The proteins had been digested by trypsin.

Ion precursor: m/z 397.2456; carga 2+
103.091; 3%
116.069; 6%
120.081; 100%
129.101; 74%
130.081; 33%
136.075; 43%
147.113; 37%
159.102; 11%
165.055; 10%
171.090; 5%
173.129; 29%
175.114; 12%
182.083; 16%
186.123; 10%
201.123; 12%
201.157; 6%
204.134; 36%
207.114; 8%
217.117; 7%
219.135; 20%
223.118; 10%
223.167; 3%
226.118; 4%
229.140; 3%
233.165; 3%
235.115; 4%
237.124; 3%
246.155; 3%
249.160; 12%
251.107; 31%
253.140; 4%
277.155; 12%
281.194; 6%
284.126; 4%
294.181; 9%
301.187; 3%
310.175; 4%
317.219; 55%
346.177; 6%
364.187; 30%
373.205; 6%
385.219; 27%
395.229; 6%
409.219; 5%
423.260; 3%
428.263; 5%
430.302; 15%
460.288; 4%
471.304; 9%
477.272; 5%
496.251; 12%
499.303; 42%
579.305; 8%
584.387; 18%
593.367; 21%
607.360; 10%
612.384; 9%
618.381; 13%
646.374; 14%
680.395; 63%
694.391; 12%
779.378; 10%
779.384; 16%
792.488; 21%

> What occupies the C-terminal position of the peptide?
Lysine, i.e. K.

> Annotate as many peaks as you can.
147.113 y1 +K
204.134 y2 +G
317.219 y3 +I
430.302 y4 +I
593.367 y5 +Y
680.395 y6 +S
201.123 b2 +IS
364.187 b3 +Y
477.272 b4 +I
129.101 y1-18
186.123 y2-18
346.177 b3-18
173.129 a2
136.075 immonium Y

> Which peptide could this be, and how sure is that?
ISYIIGK [probable, 95%]

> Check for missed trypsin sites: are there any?
None present.

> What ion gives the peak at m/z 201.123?
m/z 201.123, ion b2, the first 2 residues (IS), charge 1+.